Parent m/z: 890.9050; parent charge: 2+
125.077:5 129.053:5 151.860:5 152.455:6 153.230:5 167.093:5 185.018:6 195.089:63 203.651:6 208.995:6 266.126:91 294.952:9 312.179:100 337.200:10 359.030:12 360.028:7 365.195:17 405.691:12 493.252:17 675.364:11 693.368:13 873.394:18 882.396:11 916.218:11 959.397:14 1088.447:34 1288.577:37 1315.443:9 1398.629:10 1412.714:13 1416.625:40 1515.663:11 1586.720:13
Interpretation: GHAVQTVETMNEGDHR
Confidence: 0.90
Other candidates: none
Modified residues: none | Theoretical neutral mass: 1779.7958 Da | Error: -0.2 ppm | Bonds covered: 7 of 15 | Source protein: Gem-associated protein 6 (GEMIN6, Q8WXD5) | Protein positions: 62-77
Marked peaks: 167.09 [a2+], 195.09 [b2+], 266.13 [b3+], 312.18 [y2+], 337.20 [a4+], 365.20 [b4+], 493.25 [b5+], 675.36 [b7-H2O+], 693.37 [b7+], 882.40 [precursor-NH3++], 959.40 [y8+], 1088.45 [y9+], 1288.58 [y11+], 1398.63 [y12-H2O+], 1416.63 [y12+], 1586.72 [y14+]

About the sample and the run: The sample material stems from Homo sapiens. Fragmentation: HCD.